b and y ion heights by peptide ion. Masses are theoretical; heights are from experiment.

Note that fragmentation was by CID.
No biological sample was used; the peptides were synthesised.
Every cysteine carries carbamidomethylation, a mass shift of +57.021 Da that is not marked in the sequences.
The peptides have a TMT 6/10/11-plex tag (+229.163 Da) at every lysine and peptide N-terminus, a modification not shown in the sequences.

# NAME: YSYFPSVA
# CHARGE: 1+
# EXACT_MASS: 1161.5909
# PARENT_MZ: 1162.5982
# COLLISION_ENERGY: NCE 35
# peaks
393.23:7% "b1"
480.27:15% "b2"
643.33:47% "b3"
790.40:100% "b4"
887.45:4% "b5"
974.48:19% "b6"
1073.55:44% "b7"

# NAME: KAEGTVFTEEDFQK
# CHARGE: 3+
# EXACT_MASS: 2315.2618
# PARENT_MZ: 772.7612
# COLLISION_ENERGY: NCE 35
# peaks
329.74:3% "b2++"
376.28:26% "y1"
394.26:9% "b3++"
422.77:2% "b4++"
473.29:39% "b5++"
504.33:26% "y2"
512.76:1% "y6++"
522.83:46% "b6++"
563.28:1% "y7++"
587.43:13% "b1"
596.36:52% "b7++"
636.82:4% "y8++"
646.88:26% "b8++"
651.40:43% "y3"
658.47:2% "b2"
711.41:50% "b9++"
736.88:2% "y10++"
765.39:2% "y11++"
766.43:25% "y4"
775.93:2% "b10++"
787.51:3% "b3"
829.91:2% "y12++"
833.44:100% "b11++"
844.53:18% "b4"
895.47:23% "y5"
906.97:18% "b12++"
945.58:4% "b5"
971.00:30% "b13++"
1024.51:15% "y6"
1044.65:17% "b6"
1125.56:18% "y7"
1191.71:7% "b7"
1272.63:15% "y8"
1292.76:2% "b8"
1371.70:1% "y9"
1529.77:3% "y11"

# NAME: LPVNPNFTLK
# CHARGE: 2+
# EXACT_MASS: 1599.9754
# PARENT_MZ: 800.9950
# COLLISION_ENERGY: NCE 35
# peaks
343.25:45% "b1"
376.28:13% "y1"
440.31:3% "b2"
474.79:2% "y6++"
489.36:9% "y2"
531.81:3% "y7++"
539.38:9% "b3"
590.41:13% "y3"
629.87:15% "y9++"
653.42:28% "b4"
737.48:10% "y4"
750.47:2% "b5"
851.52:4% "y5"
864.51:3% "b6"
948.57:56% "y6"
1011.58:4% "b7"
1062.61:17% "y7"
1112.63:3% "b8"
1161.68:2% "y8"
1225.71:6% "b9"
1258.74:100% "y9"